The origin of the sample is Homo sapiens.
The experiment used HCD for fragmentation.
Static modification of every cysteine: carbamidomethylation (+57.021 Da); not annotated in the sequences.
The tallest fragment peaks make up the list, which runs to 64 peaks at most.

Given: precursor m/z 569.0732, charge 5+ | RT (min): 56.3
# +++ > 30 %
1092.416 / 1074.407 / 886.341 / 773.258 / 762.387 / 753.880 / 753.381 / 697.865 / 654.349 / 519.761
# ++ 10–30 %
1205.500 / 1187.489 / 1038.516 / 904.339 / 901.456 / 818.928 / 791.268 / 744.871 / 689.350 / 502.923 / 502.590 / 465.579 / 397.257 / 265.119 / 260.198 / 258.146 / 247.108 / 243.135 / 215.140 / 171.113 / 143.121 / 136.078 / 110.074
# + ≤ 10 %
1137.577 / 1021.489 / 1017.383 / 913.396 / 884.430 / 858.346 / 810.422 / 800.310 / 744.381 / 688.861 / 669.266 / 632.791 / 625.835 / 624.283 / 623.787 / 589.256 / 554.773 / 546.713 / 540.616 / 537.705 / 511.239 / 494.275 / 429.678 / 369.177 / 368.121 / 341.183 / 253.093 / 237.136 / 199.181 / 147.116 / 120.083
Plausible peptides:
* EYMDHDLMGLLESGLVHFNENHIK: 99%
PTMs: none
Elemental formula: C125H189N33O39S2
Calculated mass: 2840.3262 Da
Mass error: +1.2 ppm
Protein: Cyclin-dependent kinase 13 (CDK13, Q14004)
Precursor neutral mass: 2840.330 Da
Ions assigned:
| m/z | ion |
|---|---|
| 120.083 | imm(F) |
| 136.078 | imm(Y) |
| 147.116 | y1 |
| 171.113 | int(GL) |
| 215.140 | int(LE-CO) |
| 237.136 | int(VH) |
| 243.135 | int(LE) |
| 253.093 | int(DH) |
| 258.146 | int(SGL) |
| 260.198 | y2 |
| 265.119 | a2 |
| 368.121 | int(DHD) |
| 397.257 | y3 |
| 465.579 | y12+++ |
| 494.275 | y4-NH3 |
| 519.761 | y8++ |
| 537.705 | b9-H2O++ |
| 546.713 | b9++ |
| 625.835 | y10++ |
| 654.349 | y11++ |
| 688.861 | y12-H2O++ |
| 689.350 | y12-NH3++ |
| 697.865 | y12++ |
| 753.381 | y13-H2O++ |
| 753.880 | y13-NH3++ |
| 762.387 | y13++ |
| 773.258 | b6-H2O |
| 791.268 | b6 |
| 810.422 | y14-NH3++ |
| 818.928 | y14++ |
| 884.430 | y7-NH3 |
| 886.341 | b7-H2O |
| 901.456 | y7 |
| 1017.383 | b8-H2O |
| 1021.489 | y8-NH3 |
| 1038.516 | y8 |
| 1074.407 | b9-H2O |
| 1092.416 | b9 |
| 1137.577 | y9 |
| 1187.489 | b10-H2O |
| 1205.500 | b10 |